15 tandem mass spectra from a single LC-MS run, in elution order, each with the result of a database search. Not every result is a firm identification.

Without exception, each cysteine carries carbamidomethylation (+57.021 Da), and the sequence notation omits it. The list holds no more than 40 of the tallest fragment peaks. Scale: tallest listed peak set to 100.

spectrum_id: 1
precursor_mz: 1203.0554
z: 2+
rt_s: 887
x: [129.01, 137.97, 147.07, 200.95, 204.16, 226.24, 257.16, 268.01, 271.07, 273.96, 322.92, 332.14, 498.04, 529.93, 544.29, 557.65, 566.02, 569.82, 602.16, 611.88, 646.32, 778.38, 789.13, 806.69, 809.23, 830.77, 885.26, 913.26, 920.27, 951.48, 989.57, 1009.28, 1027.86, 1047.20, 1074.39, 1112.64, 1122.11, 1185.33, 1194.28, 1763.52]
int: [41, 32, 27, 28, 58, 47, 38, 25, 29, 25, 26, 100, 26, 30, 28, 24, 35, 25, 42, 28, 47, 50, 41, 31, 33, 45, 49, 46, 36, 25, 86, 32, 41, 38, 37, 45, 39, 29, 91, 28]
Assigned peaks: 147.07 y1+ +K, 332.14 y4+ +GGA, 646.32 y7+ +NAE, 200.95 b2+ +EA, 544.29 b5+ +IDD, 885.26 b8+ +VNK, 129.01 y1-H2O+, 257.16 y3-H2O+, 1194.28 p-H2O++
Likeliest peptide: EAIDDVNKNESETNVTNAEGGAK
Assignment confidence: 90%
Modifications: none
Elemental formula: C96H157N29O43
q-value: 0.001
Stretches of unproven order: E1-A2, I3-D5, V6-K8, N9-T16, N17-E19, G20-A22

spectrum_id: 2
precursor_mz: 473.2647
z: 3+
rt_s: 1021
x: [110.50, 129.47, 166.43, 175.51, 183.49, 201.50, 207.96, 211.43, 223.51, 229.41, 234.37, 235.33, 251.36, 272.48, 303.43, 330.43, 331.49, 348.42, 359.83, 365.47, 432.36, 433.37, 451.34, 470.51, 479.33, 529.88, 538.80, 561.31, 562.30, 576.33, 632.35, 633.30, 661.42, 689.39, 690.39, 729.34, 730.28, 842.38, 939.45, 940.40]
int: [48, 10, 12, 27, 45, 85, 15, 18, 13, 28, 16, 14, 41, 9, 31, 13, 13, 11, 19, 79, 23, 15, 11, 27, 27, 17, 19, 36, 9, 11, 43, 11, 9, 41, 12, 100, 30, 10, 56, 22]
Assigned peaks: 303.43 y2+ +KR, 432.36 y3+ +E, 561.31 y4+ +E, 632.35 y5+ +A, 729.34 y6+ +P, 365.47 y6++, 842.38 y7+ +L, 939.45 y8+ +P, 470.51 y8++, 538.80 y9++ +H, 359.83 y9+++, 479.33 b4+, 576.33 b5+ +P, 689.39 b6+ +L, 529.88 y9-H2O++, 451.34 a4+, 562.30 y4+ 13C, 633.30 y5+ 13C, 690.39 b6+ 13C, 730.28 y6+ 13C, 940.40 y8+ 13C
Likeliest peptide: DLLHPLPAEEKR
Assignment confidence: 99%
Modifications: none
Elemental formula: C63H104N18O19
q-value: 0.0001
Stretches of unproven order: D1-L3, K11-R12

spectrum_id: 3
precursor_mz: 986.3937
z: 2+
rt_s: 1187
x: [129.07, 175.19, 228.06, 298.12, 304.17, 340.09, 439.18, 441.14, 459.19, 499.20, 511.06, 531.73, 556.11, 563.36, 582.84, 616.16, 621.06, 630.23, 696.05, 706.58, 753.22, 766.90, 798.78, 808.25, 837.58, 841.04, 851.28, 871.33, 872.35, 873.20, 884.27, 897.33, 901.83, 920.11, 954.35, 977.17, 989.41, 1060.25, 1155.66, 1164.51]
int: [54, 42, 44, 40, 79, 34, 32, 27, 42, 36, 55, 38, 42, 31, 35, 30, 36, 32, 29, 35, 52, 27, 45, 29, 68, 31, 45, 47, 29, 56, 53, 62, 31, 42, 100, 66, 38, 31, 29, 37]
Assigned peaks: 175.19 y1+ +R, 304.17 y2+ +E, 696.05 y5+ +YND, 753.22 y6+ +G, 884.27 y7+ +M, 511.06 y8++ +H, 228.06 b2+ +NI, 977.17 p-H2O++
Likeliest peptide: NIMLDCGM[+15.9949]HMGYNDER
Assignment confidence: 55%
Not ruled out: NIM[+15.9949]LDCGMHMGYNDER (prob. 35%)
Too few site-determining ions to place the modification firmly.

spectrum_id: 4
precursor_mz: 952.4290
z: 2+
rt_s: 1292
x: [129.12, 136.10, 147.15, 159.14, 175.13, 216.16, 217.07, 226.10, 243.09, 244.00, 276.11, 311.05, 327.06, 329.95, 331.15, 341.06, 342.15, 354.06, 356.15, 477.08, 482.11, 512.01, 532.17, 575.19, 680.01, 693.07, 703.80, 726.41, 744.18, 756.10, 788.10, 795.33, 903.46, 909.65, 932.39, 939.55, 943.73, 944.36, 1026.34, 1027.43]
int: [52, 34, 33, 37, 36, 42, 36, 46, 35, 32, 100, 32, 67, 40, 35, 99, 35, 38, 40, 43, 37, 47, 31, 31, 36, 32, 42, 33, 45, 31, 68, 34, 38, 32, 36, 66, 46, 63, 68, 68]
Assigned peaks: 175.13 y1+ +R, 276.11 y2+ +T, 575.19 y5+ +AID, 795.33 y7+ +YG, 1026.34 y10+ +GSS, 943.73 p-H2O++, 136.10 immonium Y
Likeliest peptide: VPDNMASYGSSYGAIDTR
Assignment confidence: 90%
Modifications: none
Elemental formula: C80H122N22O30S
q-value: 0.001
Stretches of unproven order: V1-Y8, G9-S11, Y12-G13, A14-D16

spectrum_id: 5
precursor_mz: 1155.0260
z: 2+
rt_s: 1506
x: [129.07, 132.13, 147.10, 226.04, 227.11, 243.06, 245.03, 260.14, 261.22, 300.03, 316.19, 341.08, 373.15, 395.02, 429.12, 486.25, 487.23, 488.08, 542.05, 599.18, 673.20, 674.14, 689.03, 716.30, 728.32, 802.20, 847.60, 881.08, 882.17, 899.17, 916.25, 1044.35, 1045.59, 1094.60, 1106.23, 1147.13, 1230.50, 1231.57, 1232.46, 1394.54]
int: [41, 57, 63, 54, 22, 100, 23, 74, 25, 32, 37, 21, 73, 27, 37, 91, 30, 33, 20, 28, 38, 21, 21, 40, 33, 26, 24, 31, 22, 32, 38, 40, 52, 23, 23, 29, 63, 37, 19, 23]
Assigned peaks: 147.10 y1+ +K, 260.14 y2+ +I, 373.15 y3+ +I, 486.25 y4+ +L, 599.18 y5+ +I, 728.32 y6+ +E, 1044.35 y9+ +SND, 1230.50 y11+ +GE, 243.06 b2+ +NQ, 300.03 b3+ +G, 429.12 b4+ +E, 673.20 b6+ +ED, 916.25 b8+ +NE, 129.07 y1-H2O+, 226.04 b2-NH3+, 899.17 b8-NH3+, 487.23 y4+ 13C, 674.14 b6+ 13C, 1231.57 y11+ 13C
Likeliest peptide: NQGEEDNEYGESNDEILIIK
Assignment confidence: 99%
Modifications: none
Elemental formula: C96H149N25O41
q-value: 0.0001
Stretches of unproven order: N1-Q2, E5-D6, N7-E8, G10-E11, S12-D14

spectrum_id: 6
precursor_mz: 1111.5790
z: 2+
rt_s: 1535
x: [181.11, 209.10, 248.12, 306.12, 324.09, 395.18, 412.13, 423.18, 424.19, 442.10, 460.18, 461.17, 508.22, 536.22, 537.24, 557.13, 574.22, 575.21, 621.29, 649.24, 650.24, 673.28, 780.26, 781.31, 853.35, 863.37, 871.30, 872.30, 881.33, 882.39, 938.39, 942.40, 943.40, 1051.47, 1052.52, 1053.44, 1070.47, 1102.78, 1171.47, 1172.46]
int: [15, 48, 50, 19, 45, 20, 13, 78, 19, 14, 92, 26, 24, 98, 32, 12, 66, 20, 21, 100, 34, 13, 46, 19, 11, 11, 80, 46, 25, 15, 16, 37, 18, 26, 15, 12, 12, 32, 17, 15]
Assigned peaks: 248.12 y2+ +TK, 460.18 y4+ +PD, 574.22 y5+ +N, 673.28 y6+ +V, 871.30 y8+ +PT, 942.40 y9+ +A, 1070.47 y10+ +Q, 1171.47 y11+ +T, 209.10 b2+ +HA, 324.09 b3+ +D, 423.18 b4+ +V, 536.22 b5+ +L, 649.24 b6+ +I, 780.26 b7+ +M, 881.33 b8+ +T, 938.39 b9+ +G, 1051.47 b10+ +L, 442.10 y4-H2O+, 557.13 y5-NH3+, 306.12 b3-H2O+, 863.37 b8-H2O+, 181.11 a2+, 395.18 a4+, 508.22 a5+, 621.29 a6+, 853.35 a8+ or y8-H2O+, 1102.78 p-H2O++, 424.19 b4+ 13C, 461.17 y4+ 13C, 537.24 b5+ 13C, 575.21 y5+ 13C, 650.24 b6+ 13C, 781.31 b7+ 13C, 872.30 y8+ 13C, 882.39 b8+ 13C, 943.40 y9+ 13C, 1172.46 y11+ 13C
Likeliest peptide: HADVLIMTGLTQAPTVNPDTK
Assignment confidence: 99%
Modifications: none
Elemental formula: C96H160N26O32S
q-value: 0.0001
Stretches of unproven order: H1-A2, P14-T15, P18-D19, T20-K21

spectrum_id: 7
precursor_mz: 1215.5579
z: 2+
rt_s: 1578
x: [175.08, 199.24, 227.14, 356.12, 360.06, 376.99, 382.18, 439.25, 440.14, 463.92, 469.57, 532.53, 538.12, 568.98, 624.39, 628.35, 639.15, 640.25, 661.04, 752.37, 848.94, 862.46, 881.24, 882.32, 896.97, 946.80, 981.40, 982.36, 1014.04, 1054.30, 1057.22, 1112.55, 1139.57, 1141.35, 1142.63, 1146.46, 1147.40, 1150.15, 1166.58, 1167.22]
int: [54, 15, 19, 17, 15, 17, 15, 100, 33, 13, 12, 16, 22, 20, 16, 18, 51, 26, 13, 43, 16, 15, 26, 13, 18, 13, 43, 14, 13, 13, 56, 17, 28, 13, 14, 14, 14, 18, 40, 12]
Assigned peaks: 175.08 y1+ +R, 439.25 y3+ +TY, 639.15 y5+ +TV, 752.37 y6+ +I, 981.40 y8+ +TQ, 1112.55 y9+ +M, 227.14 b2+ +LI, 356.12 b3+ +E, 862.46 y7-H2O+, 1150.15 y19-H2O++, 199.24 a2+, 538.12 y4+ or b5-H2O+, 440.14 y3+ 13C, 640.25 y5+ 13C, 982.36 y8+ 13C
Likeliest peptide: LIEAEDNMNCQMTQITVTYR
Assignment confidence: 90%
Modifications: only the fixed ones
Elemental formula: C100H164N28O36S3
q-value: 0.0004
Stretches of unproven order: A4-Q11, T13-Q14, T16-V17, T18-Y19

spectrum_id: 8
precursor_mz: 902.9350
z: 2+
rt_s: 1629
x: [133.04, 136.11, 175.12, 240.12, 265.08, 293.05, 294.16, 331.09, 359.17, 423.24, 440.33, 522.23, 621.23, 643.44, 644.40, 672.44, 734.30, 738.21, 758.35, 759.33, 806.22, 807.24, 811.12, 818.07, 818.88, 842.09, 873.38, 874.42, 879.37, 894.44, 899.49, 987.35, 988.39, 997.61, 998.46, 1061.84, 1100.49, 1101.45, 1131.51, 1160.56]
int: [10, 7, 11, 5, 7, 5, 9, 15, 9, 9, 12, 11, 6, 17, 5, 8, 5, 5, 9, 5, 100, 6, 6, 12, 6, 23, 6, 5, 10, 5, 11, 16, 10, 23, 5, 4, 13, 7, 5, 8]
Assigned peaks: 175.12 y1+ +R, 359.17 y3+ +AI, 522.23 y4+ +Y, 621.23 y5+ +V, 758.35 y6+ +H, 873.38 y7+ +D, 987.35 y8+ +N, 1100.49 y9+ +L, 672.44 y11++ +GW, 818.07 y13++ +CM, 331.09 b3+ +GLC, 136.11 immonium Y, 759.33 y6+ 13C, 988.39 y8+ 13C, 1101.45 y9+ 13C
Likeliest peptide: GLCMGWLNDHVYAIR
Assignment confidence: 99%
Modifications: only the fixed ones
Elemental formula: C80H121N23O21S2
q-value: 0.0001
Stretches of unproven order: G1-L2, G5-W6, A13-I14

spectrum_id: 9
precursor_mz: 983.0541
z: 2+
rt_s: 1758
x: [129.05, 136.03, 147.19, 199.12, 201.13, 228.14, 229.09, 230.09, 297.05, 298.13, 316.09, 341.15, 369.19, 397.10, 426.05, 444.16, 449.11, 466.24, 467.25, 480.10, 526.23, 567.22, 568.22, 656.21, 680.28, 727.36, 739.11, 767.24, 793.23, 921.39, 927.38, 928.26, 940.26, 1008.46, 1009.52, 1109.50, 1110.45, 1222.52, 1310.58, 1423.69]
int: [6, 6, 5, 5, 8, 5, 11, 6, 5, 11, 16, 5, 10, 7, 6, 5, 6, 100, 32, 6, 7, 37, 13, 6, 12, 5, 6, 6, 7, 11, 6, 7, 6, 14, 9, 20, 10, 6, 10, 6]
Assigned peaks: 369.19 y3+ +PPR, 466.24 y4+ +P, 567.22 y5+ +T, 680.28 y6+ +I, 793.23 y7+ +L, 921.39 y8+ +Q, 1008.46 y9+ +S, 1109.50 y10+ +T, 1222.52 y11+ +L, 229.09 b2+ +VE, 316.09 b3+ +S, 656.21 b6+ +VQL, 449.11 y4-NH3+, 298.13 b3-H2O+, 397.10 b4-H2O+, 526.23 b5-NH3+, 940.26 b9-NH3+, 201.13 a2+, 467.25 y4+ 13C, 568.22 y5+ 13C, 1009.52 y9+ 13C, 1110.45 y10+ 13C
Likeliest peptide: VESVQLSLTSQLITPPPR
Assignment confidence: 99%
Modifications: none
Elemental formula: C87H149N23O28
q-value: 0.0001
Stretches of unproven order: V1-E2, V4-L6, P16-R18

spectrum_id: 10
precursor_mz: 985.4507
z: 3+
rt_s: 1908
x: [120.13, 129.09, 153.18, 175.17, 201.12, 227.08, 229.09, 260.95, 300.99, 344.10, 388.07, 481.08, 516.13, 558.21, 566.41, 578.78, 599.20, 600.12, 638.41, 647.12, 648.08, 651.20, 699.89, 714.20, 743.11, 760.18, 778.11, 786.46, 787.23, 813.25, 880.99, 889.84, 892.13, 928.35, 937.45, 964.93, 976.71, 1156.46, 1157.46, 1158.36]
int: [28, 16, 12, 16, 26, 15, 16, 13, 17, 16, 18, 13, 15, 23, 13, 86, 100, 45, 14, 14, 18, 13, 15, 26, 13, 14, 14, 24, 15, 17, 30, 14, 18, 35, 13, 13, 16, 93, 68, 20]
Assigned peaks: 599.20 y5+, 714.20 y6+ +D, 813.25 y7+ +V, 928.35 y8+ +D, 1156.46 y10+ +PM, 578.78 y10++, 260.95 b2+ +ME, 229.09 y2-NH3+, 344.10 b3-H2O+, 516.13 b5-H2O+, 600.12 y5+ 13C, 1157.46 y10+ 13C
Likeliest peptide: METTASALSFMQSQGDIPMDVDPQQAR
Assignment confidence: 90%
Modifications: none
Elemental formula: C122H196N34O45S3
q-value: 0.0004
Stretches of unproven order: M1-E2, T3-I17, P18-M19, P23-R27

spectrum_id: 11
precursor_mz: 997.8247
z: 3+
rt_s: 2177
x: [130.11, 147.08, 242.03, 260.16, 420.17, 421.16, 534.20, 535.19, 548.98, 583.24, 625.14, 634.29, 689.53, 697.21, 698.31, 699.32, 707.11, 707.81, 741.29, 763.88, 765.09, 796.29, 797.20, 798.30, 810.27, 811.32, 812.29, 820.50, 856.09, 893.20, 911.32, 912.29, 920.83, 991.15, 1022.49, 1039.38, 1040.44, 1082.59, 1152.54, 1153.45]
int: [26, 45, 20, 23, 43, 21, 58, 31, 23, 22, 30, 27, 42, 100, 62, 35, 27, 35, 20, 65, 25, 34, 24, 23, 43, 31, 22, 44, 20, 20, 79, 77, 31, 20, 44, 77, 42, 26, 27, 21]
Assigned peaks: 147.08 y1+ +K, 260.16 y2+ +I, 420.17 y3+ +C, 534.20 y4+ +N, 810.27 y6+ +LY, 1152.54 y9+ +LQT, 583.24 b5+, 796.29 b7+ +NV, 548.98 b10++ +DQG, 707.81 b13++ +STE, 763.88 b14++ +L, 820.50 b15++ +I, 856.09 b16++ +A, 920.83 b17++ +E, 130.11 y1-NH3+, 242.03 y2-H2O+, 1082.59 b20-H2O++, 697.21 y5+ or b6+, 911.32 b8+ or y7+, 1039.38 b9+ or y8+, 1153.45 y9+ 13C
Likeliest peptide: AHTICNVDQGSTELIAELQTLYNCIK
Assignment confidence: 99%
Modifications: only the fixed ones
Elemental formula: C127H207N35O44S2
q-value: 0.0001
Stretches of unproven order: A1-C5, N6-V7, D8-G10, S11-E13, L18-T20, L21-Y22

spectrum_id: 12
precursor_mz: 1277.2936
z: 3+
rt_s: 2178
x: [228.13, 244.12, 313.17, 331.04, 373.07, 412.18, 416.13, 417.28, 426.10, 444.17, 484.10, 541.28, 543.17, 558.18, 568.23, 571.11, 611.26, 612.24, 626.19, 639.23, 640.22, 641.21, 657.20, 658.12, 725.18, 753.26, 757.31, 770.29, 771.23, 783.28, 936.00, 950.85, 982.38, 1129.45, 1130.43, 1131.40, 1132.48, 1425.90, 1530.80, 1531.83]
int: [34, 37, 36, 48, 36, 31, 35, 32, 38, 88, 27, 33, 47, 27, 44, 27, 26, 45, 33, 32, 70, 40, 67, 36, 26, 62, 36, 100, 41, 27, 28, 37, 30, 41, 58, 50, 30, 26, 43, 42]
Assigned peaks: 1425.90 y25++, 950.85 y25+++, 1530.80 y27++ +PI, 1129.45 y30+++ +VNI, 331.04 b4+, 444.17 b5+ +I, 543.17 b6+ +V, 657.20 b7+ +N, 770.29 b8+ +I, 611.26 b13++, 426.10 b5-H2O+, 639.23 b7-H2O+, 640.22 b7-NH3+, 753.26 b8-NH3+, 982.38 b20-H2O++ or y26-H2O+++, 658.12 b7+ 13C, 771.23 b8+ 13C
Likeliest peptide: MAAGIVNIPIPGSEQAAYVVHIFPSCDFANENLER
Assignment confidence: 60%

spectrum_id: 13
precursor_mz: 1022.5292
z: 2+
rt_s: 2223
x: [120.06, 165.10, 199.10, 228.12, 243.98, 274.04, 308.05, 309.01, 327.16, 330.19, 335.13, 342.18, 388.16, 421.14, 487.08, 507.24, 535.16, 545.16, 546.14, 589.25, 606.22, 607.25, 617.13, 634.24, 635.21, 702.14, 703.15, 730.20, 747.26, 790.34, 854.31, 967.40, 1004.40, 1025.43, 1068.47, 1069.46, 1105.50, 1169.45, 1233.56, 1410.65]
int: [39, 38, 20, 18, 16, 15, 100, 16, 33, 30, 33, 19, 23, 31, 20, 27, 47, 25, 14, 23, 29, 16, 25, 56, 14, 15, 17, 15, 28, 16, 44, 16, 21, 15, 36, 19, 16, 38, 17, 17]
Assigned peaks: 335.13 y3+ +STK, 507.24 y5+ +TA, 854.31 y8+ +SM[+15.9949]L, 967.40 y9+ +L, 1068.47 y10+ +T, 1169.45 y11+ +T, 1410.65 y13+ +IQ, 308.05 b2+ +FC, 421.14 b3+ +L, 535.16 b4+ +N, 634.24 b5+ +V, 747.26 b6+ +I, 388.16 y4-H2O+, 617.13 b5-NH3+, 730.20 b6-NH3+, 606.22 a5+, 635.21 b5+ 13C, 1069.46 y10+ 13C
Likeliest peptide: FCLNVIQTTLSM[+15.9949]LTASTK
Assignment confidence: 99%
Modifications: oxidation on M12
Elemental formula: C88H150N22O29S2
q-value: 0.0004
Stretches of unproven order: F1-C2, S11-L13, T14-A15, S16-K18

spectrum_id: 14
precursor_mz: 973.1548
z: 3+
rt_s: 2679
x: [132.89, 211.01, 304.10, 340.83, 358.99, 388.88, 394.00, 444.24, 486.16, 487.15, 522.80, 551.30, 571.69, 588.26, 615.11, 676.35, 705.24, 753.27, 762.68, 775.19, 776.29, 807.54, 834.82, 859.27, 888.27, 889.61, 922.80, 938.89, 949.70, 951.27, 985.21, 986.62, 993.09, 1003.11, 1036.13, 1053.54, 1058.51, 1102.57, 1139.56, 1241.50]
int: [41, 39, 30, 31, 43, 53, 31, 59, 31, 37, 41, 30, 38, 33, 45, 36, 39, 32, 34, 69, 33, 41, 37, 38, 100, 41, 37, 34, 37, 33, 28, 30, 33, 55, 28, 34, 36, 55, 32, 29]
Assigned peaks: 1139.56 y11+, 394.00 b7++
Likeliest peptide: KNLSQSKSESNVSFGANLGASNGQHISR
Assignment confidence: 60%

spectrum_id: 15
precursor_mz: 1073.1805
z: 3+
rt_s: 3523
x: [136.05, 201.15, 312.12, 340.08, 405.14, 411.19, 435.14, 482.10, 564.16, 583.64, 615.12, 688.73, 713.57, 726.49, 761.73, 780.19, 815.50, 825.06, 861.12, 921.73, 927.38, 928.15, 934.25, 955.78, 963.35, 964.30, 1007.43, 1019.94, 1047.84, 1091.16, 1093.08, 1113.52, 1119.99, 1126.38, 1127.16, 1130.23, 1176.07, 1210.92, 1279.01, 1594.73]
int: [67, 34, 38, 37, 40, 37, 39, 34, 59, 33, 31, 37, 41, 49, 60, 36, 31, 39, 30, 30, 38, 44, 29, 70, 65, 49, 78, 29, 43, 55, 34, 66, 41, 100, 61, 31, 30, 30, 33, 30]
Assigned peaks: 411.19 y3+ +YTK, 482.10 y4+ +A, 713.57 y12++, 761.73 y13++ +P, 963.35 b8+, 1126.38 b9+ +Y, 1594.73 b13+, 136.05 immonium Y, 964.30 b8+ 13C
Likeliest peptide: FHSDEYIAYLQQVTPQNIQCNSVAYTK
Assignment confidence: 90%
Modifications: only the fixed ones
Elemental formula: C143H213N37O46S
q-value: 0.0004
Stretches of unproven order: F1-A8, L10-V13, Q16-V23, Y25-K27

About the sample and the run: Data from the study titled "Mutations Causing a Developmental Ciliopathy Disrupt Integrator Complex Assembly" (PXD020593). Species in the dataset: Drosophila melanogaster and Homo sapiens. The study identifies INTS13 germline variants in families with an oral-facial-digital ciliopathy and tests how they affect Integrator complex assembly. These runs are affinity pull-downs from nuclear extracts of S2 cells expressing tagged wild-type INTS13, the two patient-derived INTS13 variants, or INTS15, compared with control pull-downs, to identify co-purifying Integrator subunits. Sample conditions: strain: S2. Peptides were produced with trypsin as the protease. These spectra were measured on Orbitrap Fusion. Fragment tolerance: 0.5 m/z.